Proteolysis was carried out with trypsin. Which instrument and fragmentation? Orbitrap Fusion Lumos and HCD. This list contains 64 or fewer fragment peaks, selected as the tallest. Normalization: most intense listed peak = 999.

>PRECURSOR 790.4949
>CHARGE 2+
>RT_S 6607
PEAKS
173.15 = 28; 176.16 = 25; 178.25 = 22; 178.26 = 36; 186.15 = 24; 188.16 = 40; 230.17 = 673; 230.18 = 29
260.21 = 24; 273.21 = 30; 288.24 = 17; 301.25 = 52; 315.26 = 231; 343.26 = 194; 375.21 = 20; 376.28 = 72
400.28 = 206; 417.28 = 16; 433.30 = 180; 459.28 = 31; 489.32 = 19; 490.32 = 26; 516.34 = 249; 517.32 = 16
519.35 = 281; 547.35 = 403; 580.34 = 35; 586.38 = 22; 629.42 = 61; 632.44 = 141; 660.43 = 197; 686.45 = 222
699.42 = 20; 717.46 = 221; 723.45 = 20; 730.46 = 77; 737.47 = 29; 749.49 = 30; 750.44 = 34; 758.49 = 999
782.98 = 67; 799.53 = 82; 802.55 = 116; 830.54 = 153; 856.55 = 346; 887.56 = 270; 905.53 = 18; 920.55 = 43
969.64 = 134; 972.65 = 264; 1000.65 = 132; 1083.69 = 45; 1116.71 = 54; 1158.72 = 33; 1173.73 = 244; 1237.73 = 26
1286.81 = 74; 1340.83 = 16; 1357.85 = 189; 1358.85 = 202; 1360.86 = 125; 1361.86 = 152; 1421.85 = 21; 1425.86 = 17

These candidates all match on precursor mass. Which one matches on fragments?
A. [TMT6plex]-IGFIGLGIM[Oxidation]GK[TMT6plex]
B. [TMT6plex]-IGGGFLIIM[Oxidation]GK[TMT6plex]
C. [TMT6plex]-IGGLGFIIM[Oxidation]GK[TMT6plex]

A, i.e. [TMT6plex]-IGFIGLGIM[Oxidation]GK[TMT6plex].

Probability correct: 0.99
Annotation: [(376.28, "y1"), (433.30, "y2"), (580.34, "y3"), (750.44, "y5"), (920.55, "y7"), (517.32, "y8²⁺"), (1237.73, "y10"), (343.26, "b1"), (400.28, "b2"), (547.35, "b3"), (660.43, "b4"), (717.46, "b5"), (830.54, "b6"), (887.56, "b7"), (1000.65, "b8"), (516.34, "y3-CH4SO"), (629.42, "y4-CH4SO"), (686.45, "y5-CH4SO"), (799.53, "y6-CH4SO"), (856.55, "y7-CH4SO"), (969.64, "y8-CH4SO"), (1116.71, "y9-CH4SO"), (1173.73, "y10-CH4SO"), (1083.69, "b9-CH4SO"), (315.26, "a1"), (519.35, "a3"), (632.44, "a4"), (802.55, "a6"), (972.65, "a8"), (758.49, "p-CH4SO²⁺"), (375.21, "int. GFIG"), (230.17, "tag ion")]